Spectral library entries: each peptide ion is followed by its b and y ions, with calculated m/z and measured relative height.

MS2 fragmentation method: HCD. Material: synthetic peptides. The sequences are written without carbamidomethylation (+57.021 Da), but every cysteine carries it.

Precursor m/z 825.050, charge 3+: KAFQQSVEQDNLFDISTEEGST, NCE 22
```text
Masse 120.0655 Int. 254 y1+
Masse 200.1394 Int. 46 b2+
Masse 207.0975 Int. 165 y2+
Masse 347.2078 Int. 44 b3+
Masse 393.1616 Int. 119 y4+
Masse 459.7376 Int. 36 b8++
Masse 475.2664 Int. 58 b4+
Masse 581.2804 Int. 80 b10++
Masse 603.3250 Int. 119 b5+
Masse 638.3018 Int. 447 b11++
Masse 690.3569 Int. 65 b6+
Masse 694.8439 Int. 1000 b12++
Masse 710.2839 Int. 108 y7+
Masse 768.3781 Int. 138 b13++
Masse 789.4254 Int. 404 b7+
Masse 882.4336 Int. 142 b15++
Masse 918.4680 Int. 233 b8+
Masse 925.9496 Int. 73 b16++
Masse 938.3949 Int. 44 y9+
Masse 1046.5265 Int. 86 b9+
Masse 1085.4634 Int. 127 y10+
Masse 1134.0267 Int. 42 b20++
Masse 1161.5535 Int. 82 b10+
Masse 1275.5964 Int. 82 b11+
```

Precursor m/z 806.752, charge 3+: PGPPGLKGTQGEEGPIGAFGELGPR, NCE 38
```text
Masse 155.0815 Int. 504 b2+
Masse 175.1190 Int. 132 y1+
Masse 252.1343 Int. 128 b3+
Masse 272.1717 Int. 69 y2+
Masse 329.1932 Int. 125 y3+
Masse 349.1870 Int. 36 b4+
Masse 406.2085 Int. 55 b5+
Masse 442.2773 Int. 203 y4+
Masse 519.2925 Int. 96 b6+
Masse 557.3062 Int. 22 y11++
Masse 571.3198 Int. 46 y5+
Masse 624.8146 Int. 30 b13++
Masse 628.3413 Int. 245 y6+
Masse 647.3875 Int. 54 b7+
Masse 653.3253 Int. 42 b14++
Masse 704.4090 Int. 28 b8+
Masse 775.4097 Int. 313 y7+
Masse 805.4567 Int. 21 b9+
Masse 846.4468 Int. 234 y8+
Masse 857.9234 Int. 22 y17++
Masse 886.4341 Int. 29 y18++
Masse 903.4683 Int. 1000 y9+
Masse 933.5153 Int. 43 b10+
Masse 990.5367 Int. 27 b11+
Masse 1016.5524 Int. 179 y10+
Masse 1113.6051 Int. 187 y11+
Masse 1119.5793 Int. 34 b12+
Masse 1170.6266 Int. 189 y12+
Masse 1248.6219 Int. 40 b13+
Masse 1299.6692 Int. 61 y13+
Masse 1305.6433 Int. 80 b14+
Masse 1485.7333 Int. 46 y15+
Masse 1771.8610 Int. 26 y18+
```

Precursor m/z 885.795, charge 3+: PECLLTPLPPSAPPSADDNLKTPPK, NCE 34
```text
Masse 147.1128 Int. 125 y1+
Masse 171.1128 Int. 194 y3++
Masse 227.1026 Int. 60 b2+
Masse 244.1656 Int. 356 y2+
Masse 341.2183 Int. 961 y3+
Masse 342.2262 Int. 170 y6++
Masse 387.1333 Int. 70 b3+
Masse 442.2660 Int. 130 y4+
Masse 500.2173 Int. 79 b4+
Masse 570.3610 Int. 55 y5+
Masse 613.3014 Int. 104 b5+
Masse 641.8355 Int. 153 y12++
Masse 690.3619 Int. 1000 y13++
Masse 797.4880 Int. 58 y7+
Masse 811.4019 Int. 681 b7+
Masse 817.9229 Int. 230 y16++
Masse 912.5149 Int. 62 y8+
Masse 1021.5387 Int. 334 b9+
Masse 1027.5419 Int. 51 y9+
Masse 1098.5790 Int. 88 y10+
Masse 1185.6110 Int. 83 y11+
Masse 1276.6606 Int. 81 b12+
Masse 1282.6637 Int. 286 y12+
Masse 1379.7166 Int. 236 y13+
Masse 1537.7856 Int. 44 y15+
Masse 1634.8384 Int. 43 y16+
```